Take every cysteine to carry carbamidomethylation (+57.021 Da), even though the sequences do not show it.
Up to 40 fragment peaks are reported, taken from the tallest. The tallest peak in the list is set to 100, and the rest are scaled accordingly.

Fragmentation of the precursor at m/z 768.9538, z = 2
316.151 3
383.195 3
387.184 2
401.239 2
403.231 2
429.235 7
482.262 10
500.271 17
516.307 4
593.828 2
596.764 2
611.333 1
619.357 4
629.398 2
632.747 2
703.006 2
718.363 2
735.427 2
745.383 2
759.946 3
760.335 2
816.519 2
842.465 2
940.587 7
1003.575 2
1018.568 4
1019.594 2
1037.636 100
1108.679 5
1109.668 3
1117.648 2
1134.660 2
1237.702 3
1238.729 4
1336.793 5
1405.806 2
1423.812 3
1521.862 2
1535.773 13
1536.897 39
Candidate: LSVEAPPK[+86.0368]ILVER, probability 90%
PTMs: hydroxyisobutyrylation on K8 | Chemical formula: C70H121N17O21 | Theoretical neutral mass: 1535.8923 Da | Share of listed intensity explained: 82% | Source protein: IST1 homolog (Ist1, Q9CX00) | Organism: Mus musculus | Order taken from the database: P7-K8, V11-R13
Marked peaks:
316.151  internal-SVE
387.184  internal-SVEA
401.239  a4
403.231  y3
429.235  b4
482.262  b5-18
500.271  b5
516.307  y4
619.357  y10^2
629.398  y5
759.946  p-18^2
940.587  y7
1003.575  b9-18
1037.636  y8
1108.679  y9
1117.648  b10-17
1134.660  b10
1237.702  y10
1336.793  y11
1405.806  y12-18
1423.812  y12
1536.897  p

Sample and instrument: The sample was taken from Mus musculus. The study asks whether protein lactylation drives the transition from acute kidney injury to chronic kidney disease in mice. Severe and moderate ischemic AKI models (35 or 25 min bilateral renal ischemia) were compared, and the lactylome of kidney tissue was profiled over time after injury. Recorded for this sample: material: kidney. Digested with trypsin. MS/MS acquired on timsTOF Pro. The software merged each recognised isotope cluster into one peak at charge 1.